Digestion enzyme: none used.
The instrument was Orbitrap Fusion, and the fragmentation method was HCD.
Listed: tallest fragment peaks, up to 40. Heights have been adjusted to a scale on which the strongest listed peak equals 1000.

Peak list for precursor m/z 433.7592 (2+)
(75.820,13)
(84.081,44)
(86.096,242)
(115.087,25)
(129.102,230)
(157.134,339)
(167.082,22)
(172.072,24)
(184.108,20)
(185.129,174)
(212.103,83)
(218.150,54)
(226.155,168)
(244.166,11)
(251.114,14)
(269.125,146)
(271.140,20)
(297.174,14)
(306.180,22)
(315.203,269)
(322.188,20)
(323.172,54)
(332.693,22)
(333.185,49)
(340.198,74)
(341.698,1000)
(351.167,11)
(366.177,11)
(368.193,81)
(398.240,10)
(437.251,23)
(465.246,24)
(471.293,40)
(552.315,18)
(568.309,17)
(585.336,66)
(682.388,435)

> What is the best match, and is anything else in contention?
* ALPNGVPKA | very high, 99%

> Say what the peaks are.
341.698	y7(2+)
682.388	y7
157.134	a2
315.203	y3
86.096	immonium L/I
185.129	b2
226.155	int. PK
269.125	int. PNG
212.103	int. PN
368.193	int. PNGV
585.336	y6
218.150	y2
333.185	y7-17(2+)
84.081	immonium K-17
471.293	y5
465.246	int. PNGVP
172.072	int. NG
184.108	int. PN-28
271.140	int. NGV
552.315	b6
568.309	y6-17
398.240	y8(2+)

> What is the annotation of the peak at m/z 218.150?
The ion at m/z 218.150 is y2, corresponding to the last 2 residues (KA), charge 1+.

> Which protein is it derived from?
(E3-independent) E2 ubiquitin-conjugating enzyme (UBE2O, Q9C0C9), residues 1157 to 1165.

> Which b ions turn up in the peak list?
b2 and b6.

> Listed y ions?
y2, y3, y5, y6, y7 and y8.